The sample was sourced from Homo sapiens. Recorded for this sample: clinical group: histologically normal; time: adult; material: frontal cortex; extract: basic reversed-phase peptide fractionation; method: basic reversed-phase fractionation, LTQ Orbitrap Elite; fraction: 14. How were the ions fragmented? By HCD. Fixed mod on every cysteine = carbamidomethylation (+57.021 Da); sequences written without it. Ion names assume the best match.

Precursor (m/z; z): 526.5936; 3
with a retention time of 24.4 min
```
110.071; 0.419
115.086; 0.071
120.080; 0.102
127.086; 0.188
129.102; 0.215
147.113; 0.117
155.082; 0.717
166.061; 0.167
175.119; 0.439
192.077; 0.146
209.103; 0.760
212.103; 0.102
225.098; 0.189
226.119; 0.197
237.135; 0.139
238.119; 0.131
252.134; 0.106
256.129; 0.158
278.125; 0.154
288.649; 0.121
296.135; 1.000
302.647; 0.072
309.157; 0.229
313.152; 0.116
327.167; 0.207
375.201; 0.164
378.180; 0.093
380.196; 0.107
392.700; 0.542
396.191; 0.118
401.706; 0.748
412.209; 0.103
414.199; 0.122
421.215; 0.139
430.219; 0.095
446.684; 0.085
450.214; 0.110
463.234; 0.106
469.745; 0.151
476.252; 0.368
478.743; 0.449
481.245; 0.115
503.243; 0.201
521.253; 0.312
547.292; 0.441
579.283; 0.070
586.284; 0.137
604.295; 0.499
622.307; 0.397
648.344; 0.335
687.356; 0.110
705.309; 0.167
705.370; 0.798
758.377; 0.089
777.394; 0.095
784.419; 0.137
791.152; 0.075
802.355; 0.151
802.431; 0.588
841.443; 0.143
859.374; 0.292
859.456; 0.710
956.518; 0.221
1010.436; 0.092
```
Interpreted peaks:
  110.071 imm(H)
  127.086 int PG-CO
  155.082 int PG
  175.119 y1
  209.103 b2
  212.103 int GPG
  225.098 int HS
  226.119 int PGA
  238.119 int TPG-H2O
  252.134 int PGP
  256.129 int TPG
  278.125 b3-H2O
  296.135 b3
  302.647 b7-H2O(2+)
  309.157 int PGPG
  313.152 int SPGA
  327.167 int PGAT
  375.201 y3
  392.700 y8-H2O(2+)
  401.706 y8(2+)
  421.215 y9-H2O(2+)
  430.219 y9(2+)
  450.214 b5
  469.745 y10-H2O(2+)
  476.252 y4
  478.743 y10(2+)
  481.245 int PGATPG
  503.243 b6-H2O
  521.253 b6
  547.292 y5
  604.295 b7-H2O
  648.344 y6
Peptide: AHSPGATPGPGTATAER
Posterior probability: 0.99
Modifications: none | Error: -0.3 ppm | Taxon: Homo sapiens | Observed mass: 1576.759 Da